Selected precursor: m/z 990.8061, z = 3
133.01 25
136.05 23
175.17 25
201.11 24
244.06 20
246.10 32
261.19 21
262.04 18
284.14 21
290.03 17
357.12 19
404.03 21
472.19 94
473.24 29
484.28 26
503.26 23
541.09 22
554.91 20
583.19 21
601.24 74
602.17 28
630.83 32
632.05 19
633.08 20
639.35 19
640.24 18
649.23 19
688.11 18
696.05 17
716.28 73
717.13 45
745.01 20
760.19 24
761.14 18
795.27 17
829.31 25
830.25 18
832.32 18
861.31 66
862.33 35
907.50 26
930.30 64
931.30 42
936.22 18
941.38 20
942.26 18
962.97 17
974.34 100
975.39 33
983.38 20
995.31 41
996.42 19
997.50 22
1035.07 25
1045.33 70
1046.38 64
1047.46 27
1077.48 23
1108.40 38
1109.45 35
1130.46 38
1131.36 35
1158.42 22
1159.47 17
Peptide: YPNKYESIISTLC[Carbamidomethyl]ENLDTLDEPEAR
Match confidence: very strong
Mods: carbamidomethylation on C13
Monoisotopic mass: 2969.3964 Da
Backbone bonds with an ion: 13 of 24
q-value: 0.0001
Protein: AP complex subunit beta (AP-1-2beta, Q24253)
Position in protein: 422-446
Measured neutral mass: 2969.396 Da
Order taken from the database: Y1-K4, Y5-E6, S7-I8, S10-N15, P22-E23
Matched peaks: 136.05 [imm(Y)], 175.17 [y1], 246.10 [y2], 357.12 [y3-H2O or b3-H2O], 472.19 [y4], 473.24 [y4 isotope], 503.26 [b4], 554.91 [b9^2+], 583.19 [y5-H2O], 601.24 [y5], 602.17 [y5 isotope], 649.23 [b5-NH3 or b11^2+], 716.28 [y6], 795.27 [b6], 829.31 [y7], 930.30 [y8], 931.30 [y8 isotope], 995.31 [b8], 996.42 [b8 isotope], 1045.33 [y9], 1108.40 [b9], 1158.42 [y10], 1159.47 [y10 isotope]

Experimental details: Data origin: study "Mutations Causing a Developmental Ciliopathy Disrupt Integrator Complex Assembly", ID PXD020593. The study's record names Drosophila melanogaster and Homo sapiens. The study identifies INTS13 germline variants in families with an oral-facial-digital ciliopathy and tests how they affect Integrator complex assembly. These runs are affinity pull-downs from nuclear extracts of S2 cells expressing tagged wild-type INTS13, the two patient-derived INTS13 variants, or INTS15, compared with control pull-downs, to identify co-purifying Integrator subunits. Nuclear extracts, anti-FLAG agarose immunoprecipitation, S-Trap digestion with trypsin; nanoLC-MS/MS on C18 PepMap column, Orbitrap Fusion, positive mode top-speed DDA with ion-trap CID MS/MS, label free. enzyme=trypsin. Analysis was carried out on Orbitrap Fusion. Expect fragment mass errors of up to 0.5 m/z.